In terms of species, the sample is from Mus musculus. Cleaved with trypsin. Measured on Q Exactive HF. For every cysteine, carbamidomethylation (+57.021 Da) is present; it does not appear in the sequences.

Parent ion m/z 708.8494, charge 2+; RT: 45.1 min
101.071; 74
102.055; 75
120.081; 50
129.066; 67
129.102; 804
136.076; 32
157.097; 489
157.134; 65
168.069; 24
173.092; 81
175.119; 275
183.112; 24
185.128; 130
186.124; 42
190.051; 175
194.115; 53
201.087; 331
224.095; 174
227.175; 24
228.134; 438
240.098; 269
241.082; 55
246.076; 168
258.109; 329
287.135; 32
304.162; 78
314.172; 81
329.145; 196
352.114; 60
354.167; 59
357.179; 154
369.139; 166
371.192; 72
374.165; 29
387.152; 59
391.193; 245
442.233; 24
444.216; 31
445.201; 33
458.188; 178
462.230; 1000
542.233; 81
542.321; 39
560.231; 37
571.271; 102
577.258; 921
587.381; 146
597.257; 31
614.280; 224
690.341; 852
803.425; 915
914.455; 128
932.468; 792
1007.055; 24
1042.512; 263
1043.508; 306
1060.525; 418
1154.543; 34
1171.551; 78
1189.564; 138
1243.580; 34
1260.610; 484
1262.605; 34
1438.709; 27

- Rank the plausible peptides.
    (+43.01)-IAEQELLDASER (confidence 0.90)

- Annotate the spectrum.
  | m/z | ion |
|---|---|
| 175.119 | y1 |
| 304.162 | y2 |
| 391.193 | y3 |
| 462.230 | y4 |
| 577.258 | y5 |
| 690.341 | y6 |
| 803.425 | y7 |
| 932.468 | y8 |
| 1060.525 | y9 |
| 1189.564 | y10 |
| 1260.610 | y11 |
| 157.097 | b1 |
| 228.134 | b2 |
| 357.179 | b3 |
| 614.280 | b5 |
| 287.135 | y2-NH3 |
| 374.165 | y3-NH3 |
| 444.216 | y4-H2O |
| 445.201 | y4-NH3 |
| 560.231 | y5-NH3 |
| 914.455 | y8-H2O |
| 1042.512 | y9-H2O |
| 1043.508 | y9-NH3 |
| 1171.551 | y10-H2O |
| 1243.580 | y11-NH3 |
| 597.257 | b5-NH3 |
| 129.102 | a1 |
| 173.092 | int(AE-CO) |
| 201.087 | int(AE) |
| 227.175 | int(LL) |
| 240.098 | int(EQ-H2O) |
| 258.109 | int(EQ) |
| 329.145 | int(AEQ) |
| 369.139 | int(EQE-H2O) |
| 371.192 | int(QEL) |
| 387.152 | int(EQE) |
| 458.188 | int(AEQE) |
| 101.071 | imm. Q |
| 102.055 | imm. E |

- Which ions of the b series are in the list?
  b1, b2, b3 and b5.

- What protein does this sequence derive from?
  Myosin-2 (Myh2, G3UW82), residues 1708 to 1719 (not unique: other genes encoding it, 2).

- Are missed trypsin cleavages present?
  It has none.

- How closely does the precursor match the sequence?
  The calculated m/z comes out at 708.8519, for an error of -3.5 ppm.